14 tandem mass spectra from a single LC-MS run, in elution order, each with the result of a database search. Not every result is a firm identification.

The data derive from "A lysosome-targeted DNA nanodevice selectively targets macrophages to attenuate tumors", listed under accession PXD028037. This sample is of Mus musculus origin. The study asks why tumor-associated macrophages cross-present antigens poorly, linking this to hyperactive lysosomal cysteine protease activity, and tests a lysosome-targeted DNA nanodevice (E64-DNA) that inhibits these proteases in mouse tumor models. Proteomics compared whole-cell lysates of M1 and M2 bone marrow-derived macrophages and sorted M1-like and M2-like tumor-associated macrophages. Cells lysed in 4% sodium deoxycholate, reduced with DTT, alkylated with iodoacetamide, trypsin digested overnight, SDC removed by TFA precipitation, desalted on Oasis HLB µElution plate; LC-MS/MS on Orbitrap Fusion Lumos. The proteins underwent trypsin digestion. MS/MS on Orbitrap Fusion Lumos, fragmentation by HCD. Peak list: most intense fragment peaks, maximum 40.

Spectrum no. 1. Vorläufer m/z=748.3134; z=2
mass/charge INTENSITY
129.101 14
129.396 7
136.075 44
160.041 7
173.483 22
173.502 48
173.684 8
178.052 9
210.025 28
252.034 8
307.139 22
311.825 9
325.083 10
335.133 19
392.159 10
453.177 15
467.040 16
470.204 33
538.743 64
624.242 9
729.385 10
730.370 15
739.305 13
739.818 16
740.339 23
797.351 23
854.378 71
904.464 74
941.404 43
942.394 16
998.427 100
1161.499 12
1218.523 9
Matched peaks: 740.339 = y8, 797.351 = y9, 854.378 = y10, 941.404 = y11, 998.427 = y12, 1161.499 = y13, 1218.523 = y14, 335.133 = b4, 624.242 = b7-H2O, 307.139 = a4, 739.305 = precursor-H2O^2, 136.075 = Imm-Y
Match: YGGGYGSGGGSGGYGSR
Confidence: 90%
Modifications: none

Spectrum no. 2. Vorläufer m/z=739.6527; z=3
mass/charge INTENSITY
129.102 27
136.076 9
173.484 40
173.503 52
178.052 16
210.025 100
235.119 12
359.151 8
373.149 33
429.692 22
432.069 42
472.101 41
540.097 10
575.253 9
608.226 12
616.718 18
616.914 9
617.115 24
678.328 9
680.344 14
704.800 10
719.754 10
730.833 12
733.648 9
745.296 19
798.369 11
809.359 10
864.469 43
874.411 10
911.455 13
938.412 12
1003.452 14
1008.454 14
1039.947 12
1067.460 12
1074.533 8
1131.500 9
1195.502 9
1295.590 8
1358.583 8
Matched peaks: 678.328 = y5, 809.359 = y6, 938.412 = y7, 1067.460 = y8, 1195.502 = y9, 1358.583 = y10, 1039.947 = y16^2, 235.119 = b2, 608.226 = b5, 745.296 = b6, 373.149 = b6^2, 429.692 = b7^2, 575.253 = b9^2, 874.411 = y7-CH4SO, 1003.452 = y8-CH4SO, 1131.500 = b9-H2O, 733.648 = precursor-NH3^3, 136.076 = Imm-Y
Match: HPEEDHLYQEEMQEM(ox)VR as its M+1 isotope
Confidence: 95%
Modifications: oxidation on M15

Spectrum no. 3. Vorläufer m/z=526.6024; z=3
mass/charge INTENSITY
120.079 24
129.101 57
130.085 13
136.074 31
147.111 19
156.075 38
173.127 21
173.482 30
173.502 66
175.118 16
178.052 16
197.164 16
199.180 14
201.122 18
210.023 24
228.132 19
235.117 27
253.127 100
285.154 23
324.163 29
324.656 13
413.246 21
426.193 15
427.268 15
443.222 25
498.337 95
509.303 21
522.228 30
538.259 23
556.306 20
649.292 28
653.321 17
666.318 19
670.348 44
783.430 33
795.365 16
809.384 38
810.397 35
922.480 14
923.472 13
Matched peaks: 156.075 = y1, 253.127 = y2, 324.163 = y3, 538.259 = y5, 666.318 = y6, 795.365 = y7, 443.222 = b4, 556.306 = b5, 670.348 = b6, 783.430 = b7, 235.117 = y2-H2O, 649.292 = y6-NH3, 324.656 = y6-H2O^2, 426.193 = b4-NH3, 653.321 = b6-NH3
Match: KN(deam)AQLNIEQDVAPH
Confidence: 95%
Modifications: deamidation on N2

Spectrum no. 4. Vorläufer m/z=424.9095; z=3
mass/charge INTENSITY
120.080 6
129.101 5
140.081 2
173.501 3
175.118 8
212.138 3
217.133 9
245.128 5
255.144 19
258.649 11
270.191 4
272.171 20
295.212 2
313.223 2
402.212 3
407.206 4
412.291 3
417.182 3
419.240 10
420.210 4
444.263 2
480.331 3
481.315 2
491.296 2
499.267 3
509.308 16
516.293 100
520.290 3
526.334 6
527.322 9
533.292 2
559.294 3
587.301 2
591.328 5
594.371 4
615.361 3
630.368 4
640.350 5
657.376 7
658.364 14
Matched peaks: 175.118 = y1, 272.171 = y2, 419.240 = y3, 516.293 = y4, 258.649 = y4^2, 615.361 = y5, 313.223 = b3, 412.291 = b4, 527.322 = b5, 658.364 = b6, 255.144 = y2-NH3, 402.212 = y3-NH3, 499.267 = y4-NH3, 295.212 = b3-H2O, 509.308 = b5-H2O, 640.350 = b6-H2O, 630.368 = a6, 217.133 = int. PF-CO, 245.128 = int. PF, 417.182 = int. AVN(deam)M, 120.080 = Imm-F
Match: KLAVN(deam)MVPFPR
Confidence: 95%
Modifications: deamidation on N5

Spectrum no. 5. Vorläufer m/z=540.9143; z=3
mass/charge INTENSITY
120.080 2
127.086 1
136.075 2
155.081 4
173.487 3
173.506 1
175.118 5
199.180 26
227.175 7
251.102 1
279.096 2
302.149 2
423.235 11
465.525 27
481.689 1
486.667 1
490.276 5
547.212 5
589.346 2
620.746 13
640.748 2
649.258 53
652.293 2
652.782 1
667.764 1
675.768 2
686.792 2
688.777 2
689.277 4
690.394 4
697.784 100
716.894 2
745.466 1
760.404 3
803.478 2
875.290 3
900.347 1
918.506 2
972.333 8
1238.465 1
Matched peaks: 175.118 = y1, 423.235 = y3, 481.689 = y8^2, 547.212 = y9^2, 620.746 = y10^2, 649.258 = y11^2, 697.784 = y12^2, 465.525 = y12^3, 227.175 = b2, 640.748 = y11-NH3^2, 688.777 = y12-H2O^2, 689.277 = y12-NH3^2, 199.180 = a2, 127.086 = int. PG-CO, 155.081 = int. PG, 302.149 = int. PGF, 120.080 = Imm-F
Match: IIPGFMC(cam)QGGDFTR and a sodium ion in place of a proton (+21.982 Da), position not fixed by the fragments
Confidence: 90%

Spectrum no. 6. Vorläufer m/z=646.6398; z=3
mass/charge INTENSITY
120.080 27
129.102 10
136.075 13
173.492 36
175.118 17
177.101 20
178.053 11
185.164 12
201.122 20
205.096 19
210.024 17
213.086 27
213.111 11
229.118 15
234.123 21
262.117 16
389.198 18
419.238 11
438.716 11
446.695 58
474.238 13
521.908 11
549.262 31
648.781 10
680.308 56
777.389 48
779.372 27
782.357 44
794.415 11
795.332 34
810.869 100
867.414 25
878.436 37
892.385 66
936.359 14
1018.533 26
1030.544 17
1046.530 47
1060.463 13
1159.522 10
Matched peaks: 175.118 = y1, 549.262 = y5, 680.308 = y6, 795.332 = y7, 892.385 = y8, 446.695 = y8^2, 1060.463 = y10, 1159.522 = y11, 648.781 = y12^2, 782.357 = y15^2, 810.869 = y16^2, 867.414 = y17^2, 205.096 = b2, 779.372 = b8, 878.436 = b9, 1046.530 = b11, 177.101 = a2, 1018.533 = a11, 213.086 = int. PD, 120.080 = Imm-F
Match: GFIGPGIDVPAPDMSTGER and a sodium ion in place of a proton (+21.982 Da), position not fixed by the fragments
Confidence: 90%

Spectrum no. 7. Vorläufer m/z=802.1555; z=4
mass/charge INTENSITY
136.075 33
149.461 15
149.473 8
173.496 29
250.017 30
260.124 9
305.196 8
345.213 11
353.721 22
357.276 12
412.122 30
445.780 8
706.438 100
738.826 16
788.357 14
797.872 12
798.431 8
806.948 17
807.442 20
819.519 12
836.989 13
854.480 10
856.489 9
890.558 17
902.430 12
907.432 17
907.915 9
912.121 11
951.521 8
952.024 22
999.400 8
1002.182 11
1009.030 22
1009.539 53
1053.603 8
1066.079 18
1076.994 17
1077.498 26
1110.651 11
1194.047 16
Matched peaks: 305.196 = y5^2, 706.438 = y6, 353.721 = y6^2, 819.519 = y7, 890.558 = y8, 445.780 = y8^2, 1110.651 = y10, 806.948 = y14^2, 856.489 = y15^2, 912.121 = y25^3, 260.124 = b3, 999.400 = b10, 902.430 = b18^2, 1076.994 = b21^2, 1194.047 = b23^2, 345.213 = y6-NH3^2, 798.431 = y14-NH3^2, 738.826 = b15-H2O^2, 788.357 = b16-H2O^2, 136.075 = Imm-Y, 1077.498 = b21^2 isotope
Match: TTGIVMDSGDGVTHTVPIYEGYALPHAILR with a sodium ion in place of a proton (+21.982 Da); the site is not settled
Confidence: 40%
Runners-up: another sequence or form 60%

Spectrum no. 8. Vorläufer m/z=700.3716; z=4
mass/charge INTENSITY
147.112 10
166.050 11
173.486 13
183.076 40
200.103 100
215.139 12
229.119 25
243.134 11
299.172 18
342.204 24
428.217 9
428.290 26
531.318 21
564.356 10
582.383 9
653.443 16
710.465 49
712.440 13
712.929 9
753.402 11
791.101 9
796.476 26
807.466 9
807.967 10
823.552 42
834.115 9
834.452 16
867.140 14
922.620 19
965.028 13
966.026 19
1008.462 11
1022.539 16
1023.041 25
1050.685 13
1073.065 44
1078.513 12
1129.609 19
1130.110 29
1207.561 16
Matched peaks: 147.112 = y1, 428.290 = y4, 653.443 = y6, 710.465 = y7, 823.552 = y8, 922.620 = y9, 1050.685 = y10, 582.383 = y11^2, 712.440 = y13^2, 796.476 = y15^2, 531.318 = y15^3, 965.028 = y18^2, 1022.539 = y19^2, 1073.065 = y20^2, 1129.609 = y21^2, 753.402 = y21^3, 791.101 = y22^3, 834.115 = y23^3, 867.140 = y24^3, 200.103 = b2, 299.172 = b3, 428.217 = b4, 1207.561 = b11, 183.076 = b2-NH3, 342.204 = int. VEI, 834.452 = y23^3 isotope, 1023.041 = y19^2 isotope, 1130.110 = y21^2 isotope
Match: AQVEIITDGEEPAEMIQVLGPKPALK with a sodium ion in place of a proton (+21.982 Da) (unlocalised)
Confidence: 90%

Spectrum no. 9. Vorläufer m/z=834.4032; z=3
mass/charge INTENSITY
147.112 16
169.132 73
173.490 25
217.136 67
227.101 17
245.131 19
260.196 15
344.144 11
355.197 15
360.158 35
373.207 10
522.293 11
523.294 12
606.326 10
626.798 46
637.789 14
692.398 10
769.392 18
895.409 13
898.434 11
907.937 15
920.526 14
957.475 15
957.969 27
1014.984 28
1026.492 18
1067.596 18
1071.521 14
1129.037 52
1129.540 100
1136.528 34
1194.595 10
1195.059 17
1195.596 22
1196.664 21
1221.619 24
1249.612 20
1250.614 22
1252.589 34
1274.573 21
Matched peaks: 147.112 = y1, 260.196 = y2, 606.326 = y5, 769.392 = y6, 898.434 = y7, 1026.492 = y8, 1252.589 = y10, 626.798 = y10^2, 907.937 = y15^2, 957.475 = y16^2, 1014.984 = y17^2, 1071.521 = y18^2, 1129.037 = y19^2, 245.131 = b2, 360.158 = b3, 1136.528 = b10, 1249.612 = b11, 217.136 = a2, 1221.619 = a11, 227.101 = int. PE, 344.144 = int. DLD, 957.969 = y16^2 isotope, 1129.540 = y19^2 isotope, 1250.614 = b11 isotope
Match: LMDLDVEQLGIPEQEYSC(cam)VIK, carrying a sodium ion in place of a proton (+21.982 Da) at an undetermined site
Confidence: 90%

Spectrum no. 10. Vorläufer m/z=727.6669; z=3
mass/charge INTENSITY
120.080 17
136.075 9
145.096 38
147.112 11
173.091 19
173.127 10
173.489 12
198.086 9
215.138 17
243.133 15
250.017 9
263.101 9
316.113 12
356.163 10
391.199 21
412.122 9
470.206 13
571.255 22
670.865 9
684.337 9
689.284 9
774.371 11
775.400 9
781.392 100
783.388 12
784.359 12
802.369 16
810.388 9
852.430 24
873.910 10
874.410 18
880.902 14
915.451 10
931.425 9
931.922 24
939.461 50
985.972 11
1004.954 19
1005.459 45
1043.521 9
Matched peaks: 147.112 = y1, 873.910 = y15^2, 931.425 = y16^2, 1004.954 = y17^2, 173.091 = b2, 1043.521 = b10-H2O, 145.096 = a2, 316.113 = int. DEA, 120.080 = Imm-F, 136.075 = Imm-Y, 874.410 = y15^2 isotope
Match: TAFDEAIAELDTLNEESYK and a sodium ion in place of a proton (+21.982 Da), position not fixed by the fragments
Confidence: 25%
Runners-up: another sequence or form 75%

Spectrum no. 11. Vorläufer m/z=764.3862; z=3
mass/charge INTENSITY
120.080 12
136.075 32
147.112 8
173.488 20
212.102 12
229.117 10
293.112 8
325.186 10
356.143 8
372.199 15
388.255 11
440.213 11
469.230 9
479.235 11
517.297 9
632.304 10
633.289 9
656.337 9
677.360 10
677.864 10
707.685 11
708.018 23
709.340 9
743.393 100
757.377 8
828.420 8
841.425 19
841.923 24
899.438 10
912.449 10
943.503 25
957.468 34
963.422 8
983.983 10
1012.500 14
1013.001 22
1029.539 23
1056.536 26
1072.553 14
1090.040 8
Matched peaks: 147.112 = y1, 388.255 = y3, 517.297 = y4, 743.393 = y6, 372.199 = y6^2, 943.503 = y8, 1072.553 = y9, 983.983 = y17^2, 1012.500 = y18^2, 707.685 = y19^3, 325.186 = b4, 632.304 = b7, 828.420 = b9, 957.468 = b10, 1056.536 = b11, 212.102 = int. GPG, 229.117 = int. VE, 293.112 = int. YE, 356.143 = int. PEE, 469.230 = int. LPEE, 136.075 = Imm-Y, 708.018 = y19^3 isotope, 1013.001 = y18^2 isotope
Match: LGPGGLDPVEVYESLPEELQK, carrying a sodium ion in place of a proton (+21.982 Da) at an undetermined site
Confidence: 90%

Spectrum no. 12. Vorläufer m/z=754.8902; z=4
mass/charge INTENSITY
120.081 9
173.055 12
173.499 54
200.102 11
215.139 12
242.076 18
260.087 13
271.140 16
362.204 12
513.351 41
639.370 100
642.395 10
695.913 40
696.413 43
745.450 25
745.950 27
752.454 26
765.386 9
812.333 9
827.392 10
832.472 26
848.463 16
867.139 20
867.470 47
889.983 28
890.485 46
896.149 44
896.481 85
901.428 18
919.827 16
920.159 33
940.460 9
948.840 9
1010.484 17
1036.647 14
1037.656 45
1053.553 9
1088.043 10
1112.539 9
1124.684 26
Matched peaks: 513.351 = y4, 639.370 = y11^2, 695.913 = y12^2, 752.454 = y13^2, 832.472 = y14^2, 889.983 = y15^2, 867.139 = y23^3, 896.149 = y24^3, 919.827 = y25^3, 948.840 = y26^3, 173.055 = b2, 260.087 = b3, 242.076 = b3-H2O, 696.413 = y12^2 isotope, 867.470 = y23^3 isotope, 890.485 = y15^2 isotope, 896.481 = y24^3 isotope, 920.159 = y25^3 isotope
Match: DGSASGTTLLEALDC(cam)ILPPTRPTDKPLR with a sodium ion in place of a proton (+21.982 Da) (unlocalised)
Confidence: 40%
Runners-up: another sequence or form 60%

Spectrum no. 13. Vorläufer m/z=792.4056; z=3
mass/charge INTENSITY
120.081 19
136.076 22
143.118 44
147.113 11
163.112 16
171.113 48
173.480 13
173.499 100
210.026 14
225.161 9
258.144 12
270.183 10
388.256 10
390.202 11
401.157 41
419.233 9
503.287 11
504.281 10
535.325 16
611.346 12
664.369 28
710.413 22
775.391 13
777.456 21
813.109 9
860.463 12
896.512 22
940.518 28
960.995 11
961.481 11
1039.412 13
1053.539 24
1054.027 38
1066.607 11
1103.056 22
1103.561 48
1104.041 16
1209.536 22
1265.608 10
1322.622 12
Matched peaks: 147.113 = y1, 388.256 = y3, 535.325 = y4, 664.369 = y5, 777.456 = y6, 940.518 = y7, 1103.056 = y19^2, 171.113 = b2, 270.183 = b3, 1209.536 = b12, 1322.622 = b13, 258.144 = y2-NH3, 143.118 = a2, 390.202 = int. LEF, 503.287 = int. LEFL, 120.081 = Imm-F, 136.076 = Imm-Y, 1103.561 = y19^2 isotope
Match: AVVGEEALTSDDLLYLEFLQK with a sodium ion in place of a proton (+21.982 Da); the site is not settled
Confidence: 90%

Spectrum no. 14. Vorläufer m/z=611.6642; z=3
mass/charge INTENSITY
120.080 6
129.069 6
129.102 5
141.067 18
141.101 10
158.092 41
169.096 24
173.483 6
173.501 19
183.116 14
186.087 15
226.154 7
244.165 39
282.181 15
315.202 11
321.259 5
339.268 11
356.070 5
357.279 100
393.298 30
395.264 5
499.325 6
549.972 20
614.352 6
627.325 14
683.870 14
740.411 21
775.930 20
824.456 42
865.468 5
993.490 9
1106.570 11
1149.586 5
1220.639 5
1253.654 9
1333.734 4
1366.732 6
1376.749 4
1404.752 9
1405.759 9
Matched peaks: 244.165 = y2, 315.202 = y3, 499.325 = y5, 614.352 = y6, 993.490 = y9, 1253.654 = y11, 627.325 = y11^2, 1366.732 = y12, 683.870 = y12^2, 740.411 = y13^2, 775.930 = y14^2, 824.456 = y15^2, 549.972 = y15^3, 186.087 = b2, 1106.570 = b10, 129.102 = y1-H2O, 226.154 = y2-H2O, 158.092 = a2, 141.101 = int. AP-CO, 169.096 = int. AP, 282.181 = int. PAI, 395.264 = int. PAII, 120.080 = Imm-F
Match: NAPAIIFIDELDAIAPK with a sodium ion in place of a proton (+21.982 Da) (unlocalised)
Confidence: 90%